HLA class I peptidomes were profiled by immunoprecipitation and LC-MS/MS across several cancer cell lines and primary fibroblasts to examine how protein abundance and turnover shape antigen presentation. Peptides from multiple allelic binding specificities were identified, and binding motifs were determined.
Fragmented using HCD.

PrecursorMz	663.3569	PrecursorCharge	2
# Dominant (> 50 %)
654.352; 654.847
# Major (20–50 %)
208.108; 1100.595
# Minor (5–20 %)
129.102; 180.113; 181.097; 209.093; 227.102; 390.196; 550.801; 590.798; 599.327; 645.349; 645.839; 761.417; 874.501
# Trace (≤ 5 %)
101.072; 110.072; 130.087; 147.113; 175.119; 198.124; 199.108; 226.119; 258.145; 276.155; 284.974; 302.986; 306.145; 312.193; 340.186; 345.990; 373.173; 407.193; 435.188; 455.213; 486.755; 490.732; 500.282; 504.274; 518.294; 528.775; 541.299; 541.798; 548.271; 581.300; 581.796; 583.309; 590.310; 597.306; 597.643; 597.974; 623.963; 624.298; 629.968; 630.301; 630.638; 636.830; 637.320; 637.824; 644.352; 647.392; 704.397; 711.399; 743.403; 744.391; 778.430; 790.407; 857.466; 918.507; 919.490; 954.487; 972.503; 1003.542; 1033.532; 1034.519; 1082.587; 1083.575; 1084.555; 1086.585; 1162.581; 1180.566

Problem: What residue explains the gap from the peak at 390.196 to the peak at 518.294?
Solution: The step is 128.098; lysine (K) has residue mass 128.095 and matches it.

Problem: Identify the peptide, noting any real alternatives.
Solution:
1. QPPEIDKKNEK [99%]

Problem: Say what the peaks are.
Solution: 101.072 -> a1+, 129.102 -> y1-H2O+, 130.087 -> y1-NH3+, 147.113 -> y1+, 198.124 -> a2+, 199.108 -> internal PE-CO, 208.108 -> b2-H2O+, 209.093 -> b2-NH3+, 226.119 -> b2+, 227.102 -> internal PE, 258.145 -> y2-H2O+, 276.155 -> y2+, 306.145 -> b3-NH3+, 340.186 -> internal PEI, 373.173 -> y3-NH3+, 390.196 -> y3+, 435.188 -> b4-NH3+, 455.213 -> internal PEID, 500.282 -> y4-H2O+, 518.294 -> y4+, 541.798 -> y9-H2O++, 548.271 -> b5-NH3+, 550.801 -> y9++, 581.300 -> b10-H2O++, 581.796 -> b10-NH3++, 583.309 -> internal PEIDK, 590.310 -> b10++, 599.327 -> y10++, 654.352 -> prec-H2O++, 654.847 -> prec-NH3++, 711.399 -> internal PEIDKK, 743.403 -> y6-H2O+, 744.391 -> y6-NH3+, 761.417 -> y6+, 790.407 -> b7-H2O+, 857.466 -> y7-NH3+, 874.501 -> y7+, 918.507 -> b8-H2O+, 919.490 -> b8-NH3+, 1003.542 -> y8+, 1033.532 -> b9-NH3+, 1082.587 -> y9-H2O+, 1083.575 -> y9-NH3+, 1100.595 -> y9+, 1162.581 -> b10-NH3+

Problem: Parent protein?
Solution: Protein LYRIC (MTDH, Q86UE4), residues 151 to 161.